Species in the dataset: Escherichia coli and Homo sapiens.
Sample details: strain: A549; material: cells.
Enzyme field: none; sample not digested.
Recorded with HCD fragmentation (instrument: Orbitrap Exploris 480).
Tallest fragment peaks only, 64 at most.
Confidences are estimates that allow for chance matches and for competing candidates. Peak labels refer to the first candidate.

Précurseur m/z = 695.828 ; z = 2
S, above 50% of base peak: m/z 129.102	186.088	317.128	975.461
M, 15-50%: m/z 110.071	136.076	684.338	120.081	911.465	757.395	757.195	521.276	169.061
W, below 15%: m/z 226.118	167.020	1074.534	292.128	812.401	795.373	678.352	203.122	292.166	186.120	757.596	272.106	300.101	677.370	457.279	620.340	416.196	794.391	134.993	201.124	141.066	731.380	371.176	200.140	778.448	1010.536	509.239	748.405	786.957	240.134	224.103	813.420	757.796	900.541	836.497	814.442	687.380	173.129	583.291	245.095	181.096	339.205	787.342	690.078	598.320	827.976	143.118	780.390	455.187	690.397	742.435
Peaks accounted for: {"521.28": "y_5", "684.34": "y_6 +Y", "812.40": "y_7 +Q", "975.46": "y_8 +Y", "1074.53": "y_9 +V", "186.09": "b_2 +AN", "317.13": "b_3 +M", "416.20": "b_4 +V", "457.28": "y_5-CH4SO", "620.34": "y_6-CH4SO", "748.41": "y_7-CH4SO", "795.37": "y_7-NH3", "911.47": "y_8-CH4SO", "1010.54": "y_9-CH4SO", "169.06": "b_2-NH3", "300.10": "b_3-NH3", "583.29": "int. YQYK", "136.08": "Y immonium"}
Match: ANMVYQYKGM[Oxidation]GL
Assignment confidence: 99%
Mods: oxidation on M10
Chemical formula: C61H95N15O18S2
Calculated mass: 1389.6421 Da
Matched intensity: 44%
Backbone bonds with an ion: 6 of 11
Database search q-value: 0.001
Protein match: Proteasome subunit beta type-5 (PSMB5, P28074)
Residues the ladder does not order: A1-N2, K8-L12